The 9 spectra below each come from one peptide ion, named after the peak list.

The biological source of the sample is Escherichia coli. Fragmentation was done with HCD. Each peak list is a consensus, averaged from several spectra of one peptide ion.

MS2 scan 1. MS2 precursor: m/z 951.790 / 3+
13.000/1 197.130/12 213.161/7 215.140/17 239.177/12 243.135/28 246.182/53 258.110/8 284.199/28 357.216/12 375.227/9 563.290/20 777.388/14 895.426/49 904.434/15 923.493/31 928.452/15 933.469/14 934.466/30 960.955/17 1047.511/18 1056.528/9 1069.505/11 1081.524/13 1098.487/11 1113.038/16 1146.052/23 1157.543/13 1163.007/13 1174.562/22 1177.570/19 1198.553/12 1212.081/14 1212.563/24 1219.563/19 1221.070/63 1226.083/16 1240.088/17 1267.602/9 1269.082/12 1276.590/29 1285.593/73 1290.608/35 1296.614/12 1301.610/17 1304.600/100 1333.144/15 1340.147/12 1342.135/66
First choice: AVIESENSAERDQLLENLQEGMEVK plus a sodium ion in place of a proton (+21.982 Da), site not determined
Match probability: 99%
Fragment assignments: {"246.182": "y_2", "375.227": "y_3", "563.290": "y_5", "933.469": "y_8", "1047.511": "y_9", "1198.553": "y_10", "1113.038": "y_19++", "1177.570": "y_20++", "1221.070": "y_21++", "1285.593": "y_22++", "1342.135": "y_23++", "284.199": "b_3", "1301.610": "b_12", "960.955": "b_17++", "1081.524": "b_19++", "1146.052": "b_20++", "1174.562": "b_21++", "1240.088": "b_22++", "1304.600": "b_23++", "357.216": "y_3-H2O", "1212.081": "y_21-H2O++", "1212.563": "y_21-NH3++", "1276.590": "y_22-H2O++", "1333.144": "y_23-H2O++", "895.426": "b_16-NH3++", "213.161": "internal VI", "215.140": "internal IE-CO", "243.135": "internal IE", "258.110": "internal QE"}

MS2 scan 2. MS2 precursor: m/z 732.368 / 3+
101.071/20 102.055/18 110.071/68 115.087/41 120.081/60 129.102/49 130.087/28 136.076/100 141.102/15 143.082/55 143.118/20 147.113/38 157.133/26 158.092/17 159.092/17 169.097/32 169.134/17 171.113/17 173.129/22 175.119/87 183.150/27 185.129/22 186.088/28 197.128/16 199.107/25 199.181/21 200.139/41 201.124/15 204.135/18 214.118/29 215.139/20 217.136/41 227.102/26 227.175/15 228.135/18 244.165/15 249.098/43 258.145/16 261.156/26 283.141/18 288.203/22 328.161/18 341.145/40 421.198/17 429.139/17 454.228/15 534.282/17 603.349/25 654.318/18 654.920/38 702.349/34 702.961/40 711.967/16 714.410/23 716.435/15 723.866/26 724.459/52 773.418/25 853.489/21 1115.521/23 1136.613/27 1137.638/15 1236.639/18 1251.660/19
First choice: AAANYPENIDPWHILQTGGK
Match probability: 99%
Bonds covered: 11 of 19
Fragment assignments: {"147.113": "y_1", "204.135": "y_2", "261.156": "y_3", "603.349": "y_6", "716.435": "y_7", "853.489": "y_8", "1136.613": "y_10", "1251.660": "y_11", "143.082": "b_2", "214.118": "b_3", "328.161": "b_4", "129.102": "y_1-H2O", "130.087": "y_1-NH3", "115.087": "a_2", "341.145": "internal PEN", "421.198": "internal PWH", "454.228": "internal PENI", "534.282": "internal PWHI", "101.071": "immonium Q", "102.055": "immonium E", "110.071": "immonium H", "136.076": "immonium Y", "159.092": "immonium W"}

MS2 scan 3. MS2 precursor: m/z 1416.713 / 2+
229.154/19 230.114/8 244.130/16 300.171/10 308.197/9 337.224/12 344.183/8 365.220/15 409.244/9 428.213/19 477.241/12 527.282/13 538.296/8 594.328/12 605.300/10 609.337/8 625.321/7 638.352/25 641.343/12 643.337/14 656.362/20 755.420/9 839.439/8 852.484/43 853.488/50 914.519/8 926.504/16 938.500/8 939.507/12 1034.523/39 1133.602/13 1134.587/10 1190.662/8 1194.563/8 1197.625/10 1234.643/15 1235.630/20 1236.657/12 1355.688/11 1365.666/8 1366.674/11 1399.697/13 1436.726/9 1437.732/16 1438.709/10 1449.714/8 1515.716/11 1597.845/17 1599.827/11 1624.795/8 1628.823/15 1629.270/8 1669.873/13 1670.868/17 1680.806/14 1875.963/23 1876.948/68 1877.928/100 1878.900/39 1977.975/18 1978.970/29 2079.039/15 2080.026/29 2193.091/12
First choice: WLVGGGALTTPVN[Deamidated]EAMTVGGTTLQSQSR
Match probability: 90%
Bonds covered: 13 of 27
Fragment assignments: {"477.241": "y_4", "605.300": "y_5", "1034.523": "y_10", "1133.602": "y_11", "1234.643": "y_12", "1365.666": "y_13", "1436.726": "y_14", "1680.806": "y_16", "1876.948": "y_18", "1977.975": "y_19", "2079.039": "y_20", "300.171": "b_2", "641.343": "b_7", "938.500": "b_10-H2O", "1449.714": "b_15-H2O", "1134.587": "y_11 M+1", "1235.630": "y_12 M+1", "1366.674": "y_13 M+1", "1877.928": "y_18 M+1", "1978.970": "y_19 M+1", "2080.026": "y_20 M+1"}

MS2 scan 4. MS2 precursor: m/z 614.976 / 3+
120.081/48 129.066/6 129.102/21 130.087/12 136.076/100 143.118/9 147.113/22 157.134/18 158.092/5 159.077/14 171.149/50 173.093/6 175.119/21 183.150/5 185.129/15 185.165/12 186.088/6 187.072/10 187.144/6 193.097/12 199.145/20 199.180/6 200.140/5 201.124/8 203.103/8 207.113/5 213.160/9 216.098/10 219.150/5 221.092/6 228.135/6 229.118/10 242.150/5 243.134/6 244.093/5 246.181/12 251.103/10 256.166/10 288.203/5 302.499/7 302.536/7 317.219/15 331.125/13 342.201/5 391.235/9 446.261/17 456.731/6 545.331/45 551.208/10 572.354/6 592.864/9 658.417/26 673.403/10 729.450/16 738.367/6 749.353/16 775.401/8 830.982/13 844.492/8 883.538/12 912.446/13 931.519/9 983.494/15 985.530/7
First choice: VVGYSQDYSN[Deamidated]AIVEAVK
Match probability: 99%
Bonds covered: 11 of 16
Fragment assignments: {"147.113": "y_1", "246.181": "y_2", "317.219": "y_3", "446.261": "y_4", "545.331": "y_5", "658.417": "y_6", "729.450": "y_7", "931.519": "y_9", "199.145": "b_2", "256.166": "b_3", "749.353": "b_7", "129.102": "y_1-H2O", "130.087": "y_1-NH3", "171.149": "a_2", "157.134": "internal AI-CO", "159.077": "internal N[Deamidated]A-CO", "185.129": "internal AI", "185.165": "internal IV-CO", "187.072": "internal N[Deamidated]A", "193.097": "internal GY-CO", "201.124": "internal VE-CO", "213.160": "internal IV", "216.098": "internal SQ", "221.092": "internal GY", "229.118": "internal VE", "244.093": "internal QD", "251.103": "internal YS", "331.125": "internal SQD", "342.201": "internal IVE", "136.076": "immonium Y"}

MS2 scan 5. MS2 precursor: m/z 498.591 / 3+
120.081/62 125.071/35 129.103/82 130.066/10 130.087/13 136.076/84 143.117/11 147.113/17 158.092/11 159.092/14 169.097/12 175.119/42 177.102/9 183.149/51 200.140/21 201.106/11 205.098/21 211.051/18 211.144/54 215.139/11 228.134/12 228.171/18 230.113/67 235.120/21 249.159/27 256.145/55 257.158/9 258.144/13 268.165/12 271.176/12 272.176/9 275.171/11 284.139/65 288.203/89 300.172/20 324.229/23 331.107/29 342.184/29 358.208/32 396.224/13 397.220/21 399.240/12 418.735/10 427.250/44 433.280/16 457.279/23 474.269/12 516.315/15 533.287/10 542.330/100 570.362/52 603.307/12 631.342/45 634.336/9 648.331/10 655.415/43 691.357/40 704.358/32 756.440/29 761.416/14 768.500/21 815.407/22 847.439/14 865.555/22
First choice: YLTGNQLTEADIR
Match probability: 90%
Bonds covered: 5 of 12
Fragment assignments: {"175.119": "y_1", "288.203": "y_2", "474.269": "y_4", "603.307": "y_5", "704.358": "y_6", "158.092": "y_1-NH3", "271.176": "y_2-NH3", "249.159": "a_2", "136.076": "immonium Y"}

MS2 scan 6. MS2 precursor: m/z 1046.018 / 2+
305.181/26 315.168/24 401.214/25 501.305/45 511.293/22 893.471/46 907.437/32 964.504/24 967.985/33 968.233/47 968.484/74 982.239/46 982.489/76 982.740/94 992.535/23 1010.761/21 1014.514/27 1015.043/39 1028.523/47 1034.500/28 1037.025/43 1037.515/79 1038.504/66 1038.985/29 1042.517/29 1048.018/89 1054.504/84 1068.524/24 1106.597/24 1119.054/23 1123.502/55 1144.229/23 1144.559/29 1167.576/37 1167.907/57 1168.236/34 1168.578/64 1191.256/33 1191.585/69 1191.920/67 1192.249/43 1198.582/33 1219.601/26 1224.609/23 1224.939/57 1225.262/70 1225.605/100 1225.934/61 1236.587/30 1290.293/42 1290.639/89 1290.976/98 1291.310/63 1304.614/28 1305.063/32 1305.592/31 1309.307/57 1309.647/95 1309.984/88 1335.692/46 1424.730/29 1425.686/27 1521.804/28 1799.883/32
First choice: YKDYSVN[Deamidated]DLVASSFPVSAK
Match probability: 90%
Bonds covered: 8 of 18
Fragment assignments: {"305.181": "y_3", "501.305": "y_5", "893.471": "y_9", "992.535": "y_10", "1335.692": "y_13", "1521.804": "y_15", "1799.883": "y_17", "964.504": "y_18++", "1198.582": "b_10", "1425.686": "b_13-H2O", "1037.025": "precursor-H2O++", "1037.515": "precursor-NH3++"}

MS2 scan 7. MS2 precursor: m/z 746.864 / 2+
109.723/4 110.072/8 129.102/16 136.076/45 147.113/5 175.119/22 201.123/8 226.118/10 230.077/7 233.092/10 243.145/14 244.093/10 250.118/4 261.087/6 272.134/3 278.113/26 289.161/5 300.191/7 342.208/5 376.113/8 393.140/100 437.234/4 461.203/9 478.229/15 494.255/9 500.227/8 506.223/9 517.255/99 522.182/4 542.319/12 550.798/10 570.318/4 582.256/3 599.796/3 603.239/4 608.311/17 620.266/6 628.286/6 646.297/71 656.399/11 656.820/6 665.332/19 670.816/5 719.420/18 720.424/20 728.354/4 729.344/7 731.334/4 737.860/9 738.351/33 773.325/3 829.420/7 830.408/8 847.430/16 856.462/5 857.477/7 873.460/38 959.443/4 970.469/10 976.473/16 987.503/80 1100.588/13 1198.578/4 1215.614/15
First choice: YNDINKVEPMNR
Match probability: 99%
Bonds covered: 9 of 11
Fragment assignments: {"175.119": "y_1", "289.161": "y_2", "517.255": "y_4", "646.297": "y_5", "873.460": "y_7", "437.234": "y_7++", "987.503": "y_8", "494.255": "y_8++", "1100.588": "y_9", "550.798": "y_9++", "1215.614": "y_10", "608.311": "y_10++", "665.332": "y_11++", "278.113": "b_2", "393.140": "b_3", "506.223": "b_4", "620.266": "b_5", "847.430": "b_7", "976.473": "b_8", "272.134": "y_2-NH3", "500.227": "y_4-NH3", "628.286": "y_5-H2O", "970.469": "y_8-NH3", "1198.578": "y_10-NH3", "599.796": "y_10-NH3++", "656.820": "y_11-NH3++", "261.087": "b_2-NH3", "376.113": "b_3-NH3", "603.239": "b_5-NH3", "731.334": "b_6-NH3", "829.420": "b_7-H2O", "830.408": "b_7-NH3", "959.443": "b_8-NH3", "250.118": "a_2", "478.229": "a_4", "737.860": "precursor-H2O++", "738.351": "precursor-NH3++", "230.077": "internal ND", "243.145": "internal NK", "342.208": "internal NKV", "136.076": "immonium Y"}

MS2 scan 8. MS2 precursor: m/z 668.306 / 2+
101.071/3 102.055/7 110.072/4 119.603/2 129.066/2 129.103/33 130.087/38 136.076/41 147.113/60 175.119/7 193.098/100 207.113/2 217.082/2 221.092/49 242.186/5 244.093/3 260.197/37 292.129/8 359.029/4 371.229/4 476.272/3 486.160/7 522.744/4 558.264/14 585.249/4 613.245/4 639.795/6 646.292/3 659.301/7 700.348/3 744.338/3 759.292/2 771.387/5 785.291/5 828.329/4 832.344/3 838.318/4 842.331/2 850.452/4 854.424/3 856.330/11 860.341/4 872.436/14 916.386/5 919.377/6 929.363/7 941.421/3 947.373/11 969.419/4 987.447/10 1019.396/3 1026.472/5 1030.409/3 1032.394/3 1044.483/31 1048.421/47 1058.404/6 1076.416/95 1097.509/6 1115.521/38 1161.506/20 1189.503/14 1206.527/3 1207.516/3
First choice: GYAGDTATTSEIK + a sodium ion in place of a proton (+21.982 Da) (site open)
Match probability: 99%
Fragment assignments: {"147.113": "y_1", "260.197": "y_2", "476.272": "y_4", "850.452": "y_8", "1044.483": "y_10", "522.744": "y_10++", "1115.521": "y_11", "558.264": "y_11++", "639.795": "y_12++", "221.092": "b_2", "292.129": "b_3", "486.160": "b_5", "759.292": "b_8", "860.341": "b_9", "947.373": "b_10", "1076.416": "b_11", "1189.503": "b_12", "129.103": "y_1-H2O", "130.087": "y_1-NH3", "242.186": "y_2-H2O", "371.229": "y_3-H2O", "1026.472": "y_10-H2O", "1097.509": "y_11-H2O", "842.331": "b_9-H2O", "929.363": "b_10-H2O", "1058.404": "b_11-H2O", "193.098": "a_2", "832.344": "a_9", "919.377": "a_10", "1048.421": "a_11", "1161.506": "a_12", "659.301": "precursor-H2O++", "101.071": "internal AG-CO", "129.066": "internal AG", "217.082": "internal SE", "102.055": "immonium E", "136.076": "immonium Y"}

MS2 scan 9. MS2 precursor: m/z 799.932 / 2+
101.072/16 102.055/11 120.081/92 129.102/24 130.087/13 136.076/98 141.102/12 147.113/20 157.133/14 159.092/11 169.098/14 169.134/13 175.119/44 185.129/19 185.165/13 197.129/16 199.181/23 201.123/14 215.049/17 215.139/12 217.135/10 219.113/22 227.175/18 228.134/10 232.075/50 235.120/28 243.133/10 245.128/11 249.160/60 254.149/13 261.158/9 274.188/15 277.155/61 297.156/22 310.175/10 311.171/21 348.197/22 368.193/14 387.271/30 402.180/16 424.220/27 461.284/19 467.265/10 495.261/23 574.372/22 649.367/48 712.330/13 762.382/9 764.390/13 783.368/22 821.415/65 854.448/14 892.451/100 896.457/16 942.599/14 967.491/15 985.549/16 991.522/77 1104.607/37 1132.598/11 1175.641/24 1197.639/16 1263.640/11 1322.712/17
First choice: YLFALVAGDFDVLR
Match probability: 99%
Bonds covered: 10 of 13
Fragment assignments: {"175.119": "y_1", "387.271": "y_3", "649.367": "y_5", "764.390": "y_6", "821.415": "y_7", "892.451": "y_8", "991.522": "y_9", "1104.607": "y_10", "1175.641": "y_11", "1322.712": "y_12", "277.155": "b_2", "424.220": "b_3", "495.261": "b_4", "249.160": "a_2", "467.265": "a_4", "157.133": "internal AL-CO", "185.129": "internal AL", "219.113": "internal FA", "228.134": "internal VAG", "261.158": "internal LF", "120.081": "immonium F", "136.076": "immonium Y"}